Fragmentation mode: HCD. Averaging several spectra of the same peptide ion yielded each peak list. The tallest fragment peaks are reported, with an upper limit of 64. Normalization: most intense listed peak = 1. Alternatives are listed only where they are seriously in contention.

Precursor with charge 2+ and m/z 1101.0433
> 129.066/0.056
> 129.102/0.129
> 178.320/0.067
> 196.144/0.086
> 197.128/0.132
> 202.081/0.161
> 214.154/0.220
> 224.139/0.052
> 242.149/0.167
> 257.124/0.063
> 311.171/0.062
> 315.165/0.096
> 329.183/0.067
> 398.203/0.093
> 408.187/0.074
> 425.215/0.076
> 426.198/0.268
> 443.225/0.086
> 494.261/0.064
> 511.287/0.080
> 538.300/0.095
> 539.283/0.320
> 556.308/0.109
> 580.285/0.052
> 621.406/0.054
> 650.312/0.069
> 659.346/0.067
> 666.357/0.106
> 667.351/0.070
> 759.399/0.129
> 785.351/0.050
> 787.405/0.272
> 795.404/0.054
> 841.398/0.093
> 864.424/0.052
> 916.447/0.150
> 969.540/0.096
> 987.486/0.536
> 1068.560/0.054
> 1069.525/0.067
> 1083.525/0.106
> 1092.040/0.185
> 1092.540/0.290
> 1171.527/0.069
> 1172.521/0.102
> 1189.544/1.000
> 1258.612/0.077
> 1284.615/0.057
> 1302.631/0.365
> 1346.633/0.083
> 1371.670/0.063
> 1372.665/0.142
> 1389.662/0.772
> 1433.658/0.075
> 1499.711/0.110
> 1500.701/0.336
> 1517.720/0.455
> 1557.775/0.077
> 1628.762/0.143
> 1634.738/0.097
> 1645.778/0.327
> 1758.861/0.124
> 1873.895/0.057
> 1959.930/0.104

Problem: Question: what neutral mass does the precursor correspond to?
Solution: 2200.072 Da, obtained as 2 × (m/z − 1.00728).

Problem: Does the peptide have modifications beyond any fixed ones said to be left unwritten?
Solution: None to report.

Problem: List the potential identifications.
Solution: QISNLQQSISDAEQRGENAL
Confidence: 99%

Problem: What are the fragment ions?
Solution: 202.081: SN internal, 214.154: a2, 224.139: b2-H2O, 242.149: b2, 257.124: QQ internal, 311.171: b3-H2O, 315.165: ISN internal, 329.183: b3, 425.215: b4-H2O, 426.198: b4-NH3, 443.225: b4, 538.300: b5-H2O, 539.283: b5-NH3, 556.308: b5, 659.346: y6, 666.357: b6-H2O, 667.351: b6-H2O 13C, 787.405: y7, 795.404: b7-NH3, 916.447: y8, 987.486: y9, 1092.040: p-H2O++, 1092.540: p-NH3++, 1171.527: y11-H2O, 1172.521: y11-NH3, 1189.544: y11, 1284.615: y12-H2O, 1302.631: y12, 1389.662: y13, 1499.711: y14-H2O, 1500.701: y14-NH3, 1517.720: y14, 1628.762: y15-NH3, 1645.778: y15, 1758.861: y16, 1959.930: y18

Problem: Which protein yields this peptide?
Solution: Keratin, type II cytoskeletal 1 (KRT1, P04264), residues 418 to 437.

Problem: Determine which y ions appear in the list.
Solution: y6, y7, y8, y9, y11, y12, y13, y14, y15, y16 and y18.